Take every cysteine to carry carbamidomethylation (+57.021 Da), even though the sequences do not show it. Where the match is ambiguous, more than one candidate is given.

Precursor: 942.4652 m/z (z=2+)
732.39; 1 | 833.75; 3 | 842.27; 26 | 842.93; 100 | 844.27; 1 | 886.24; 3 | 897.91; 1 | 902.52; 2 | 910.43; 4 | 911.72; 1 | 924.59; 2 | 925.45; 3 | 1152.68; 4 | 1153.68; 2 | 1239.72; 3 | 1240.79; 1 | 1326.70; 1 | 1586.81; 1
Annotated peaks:
mz,ion
1152.68,y10
1239.72,y11
1326.70,y12
1586.81,y14
842.27,y15^2
886.24,y16^2
732.39,b7
910.43,y8-NH3
1153.68,y10+i
1240.79,y11+i
Assignment: LSPPYSSPQEFAQDVGR[Label:13C(6)]
Confidence in the match: good
Mods: a heavy SILAC label on R17 | Elemental formula: C77[13C]6H124N22O28 | Monoisotopic mass: 1882.9157 Da | Intensity explained: 29% | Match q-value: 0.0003

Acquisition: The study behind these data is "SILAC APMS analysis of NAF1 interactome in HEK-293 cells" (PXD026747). Sample: Homo sapiens. Enzymatic digestion was performed using trypsin. Mass spectrometer: LTQ Orbitrap Elite. Fragment masses are of low resolution, good to about 0.5 m/z.